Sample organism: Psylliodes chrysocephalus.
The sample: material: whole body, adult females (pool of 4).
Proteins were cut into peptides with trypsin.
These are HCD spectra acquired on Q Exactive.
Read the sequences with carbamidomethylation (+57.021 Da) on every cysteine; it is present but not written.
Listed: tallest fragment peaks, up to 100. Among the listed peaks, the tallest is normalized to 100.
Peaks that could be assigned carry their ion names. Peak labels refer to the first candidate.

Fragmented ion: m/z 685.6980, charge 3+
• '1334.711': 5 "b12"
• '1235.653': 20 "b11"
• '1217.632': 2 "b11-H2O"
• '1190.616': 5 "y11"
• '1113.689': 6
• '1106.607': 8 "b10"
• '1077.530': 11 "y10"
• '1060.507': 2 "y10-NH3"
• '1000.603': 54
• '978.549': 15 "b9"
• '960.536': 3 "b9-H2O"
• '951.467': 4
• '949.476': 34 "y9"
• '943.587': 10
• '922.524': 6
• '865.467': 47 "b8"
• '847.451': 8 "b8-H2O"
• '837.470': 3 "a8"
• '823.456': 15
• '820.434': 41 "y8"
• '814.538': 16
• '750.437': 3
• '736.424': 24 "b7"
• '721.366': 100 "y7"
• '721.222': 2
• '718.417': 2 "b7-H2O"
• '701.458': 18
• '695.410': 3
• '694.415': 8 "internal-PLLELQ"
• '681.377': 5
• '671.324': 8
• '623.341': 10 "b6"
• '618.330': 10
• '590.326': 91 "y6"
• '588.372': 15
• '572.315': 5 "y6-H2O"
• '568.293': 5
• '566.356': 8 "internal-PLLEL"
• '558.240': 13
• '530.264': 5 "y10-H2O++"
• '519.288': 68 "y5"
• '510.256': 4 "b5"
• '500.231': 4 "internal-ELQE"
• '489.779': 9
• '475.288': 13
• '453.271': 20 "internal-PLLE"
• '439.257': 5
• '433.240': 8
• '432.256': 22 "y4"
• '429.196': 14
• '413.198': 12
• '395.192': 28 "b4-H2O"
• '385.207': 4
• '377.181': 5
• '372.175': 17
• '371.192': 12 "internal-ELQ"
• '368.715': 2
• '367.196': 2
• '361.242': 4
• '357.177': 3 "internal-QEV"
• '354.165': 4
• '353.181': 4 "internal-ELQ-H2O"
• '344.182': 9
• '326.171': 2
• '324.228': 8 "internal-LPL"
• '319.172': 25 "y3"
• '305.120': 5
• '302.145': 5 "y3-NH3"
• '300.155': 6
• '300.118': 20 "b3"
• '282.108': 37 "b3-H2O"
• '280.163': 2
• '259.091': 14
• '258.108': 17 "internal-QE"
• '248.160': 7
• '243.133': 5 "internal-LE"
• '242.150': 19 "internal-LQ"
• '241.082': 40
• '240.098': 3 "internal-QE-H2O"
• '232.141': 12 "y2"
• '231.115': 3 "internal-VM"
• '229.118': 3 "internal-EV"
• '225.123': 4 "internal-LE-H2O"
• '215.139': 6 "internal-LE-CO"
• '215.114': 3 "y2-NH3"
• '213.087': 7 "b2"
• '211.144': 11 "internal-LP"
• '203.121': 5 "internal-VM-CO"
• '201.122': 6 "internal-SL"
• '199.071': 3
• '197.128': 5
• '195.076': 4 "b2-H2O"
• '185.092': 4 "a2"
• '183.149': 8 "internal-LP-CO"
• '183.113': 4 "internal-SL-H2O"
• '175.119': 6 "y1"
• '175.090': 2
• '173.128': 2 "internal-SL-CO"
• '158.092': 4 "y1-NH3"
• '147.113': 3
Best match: DPSLPLLELQEVMASISGR 0.98
Precursor error: +0.2 ppm | Intensity explained: 68% | Cleavages seen: 16 of 18 | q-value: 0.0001 | Precursor neutral mass: 2054.072 Da | Order taken from the database: D1-P2, L4-P5